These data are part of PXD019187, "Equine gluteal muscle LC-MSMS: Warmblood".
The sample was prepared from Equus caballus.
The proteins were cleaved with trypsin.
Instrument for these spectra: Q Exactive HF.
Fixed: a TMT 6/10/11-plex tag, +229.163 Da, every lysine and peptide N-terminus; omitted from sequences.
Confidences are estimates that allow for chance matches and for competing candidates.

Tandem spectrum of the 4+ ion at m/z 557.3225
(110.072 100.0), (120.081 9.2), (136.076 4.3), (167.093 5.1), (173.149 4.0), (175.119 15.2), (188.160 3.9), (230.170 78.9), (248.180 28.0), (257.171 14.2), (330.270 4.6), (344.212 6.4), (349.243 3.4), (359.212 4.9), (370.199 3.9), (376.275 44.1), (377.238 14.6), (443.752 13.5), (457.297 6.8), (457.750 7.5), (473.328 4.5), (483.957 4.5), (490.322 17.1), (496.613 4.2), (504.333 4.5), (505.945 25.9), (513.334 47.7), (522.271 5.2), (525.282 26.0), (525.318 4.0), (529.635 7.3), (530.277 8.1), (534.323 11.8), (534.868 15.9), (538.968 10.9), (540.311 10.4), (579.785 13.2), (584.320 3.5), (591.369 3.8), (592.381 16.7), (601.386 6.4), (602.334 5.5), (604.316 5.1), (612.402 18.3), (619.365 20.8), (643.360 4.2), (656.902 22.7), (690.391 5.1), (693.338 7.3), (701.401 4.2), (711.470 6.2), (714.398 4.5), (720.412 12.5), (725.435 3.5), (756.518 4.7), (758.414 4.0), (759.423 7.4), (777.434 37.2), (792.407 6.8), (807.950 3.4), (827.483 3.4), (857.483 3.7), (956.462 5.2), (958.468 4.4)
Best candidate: FLETGHEDKVVHK
Estimated probability: 99%
Calculated mass: 2225.2777 Da | Precursor error: -7.5 ppm | Matched intensity: 71% | Protein match: Starch-binding domain-containing protein 1 (STBD1, A0A9L0RI06) | Position in protein: 336-348 | Order not shown by the fragments: none
Labelled peaks: y1 376.275, y2 513.334, y2²⁺ 257.171, y3 612.402, y4 711.470, y5²⁺ 534.868, y6²⁺ 592.381, y7²⁺ 656.902, y8²⁺ 725.435, y8³⁺ 483.957, b1 377.238, b2 490.322, b3 619.365, b4 720.412, b5 777.434, b6²⁺ 457.750, b7²⁺ 522.271, b8²⁺ 579.785, b9²⁺ 758.414, b9³⁺ 505.945, b10²⁺ 807.950, b10³⁺ 538.968, b11²⁺ 857.483, b5-H2O 759.423, a1 349.243, a3 591.369, int. EDK-H2O 584.320, int. EDK 602.334, int. EDKV 701.401, imm. H 110.072, imm. F 120.081, intact tag 230.170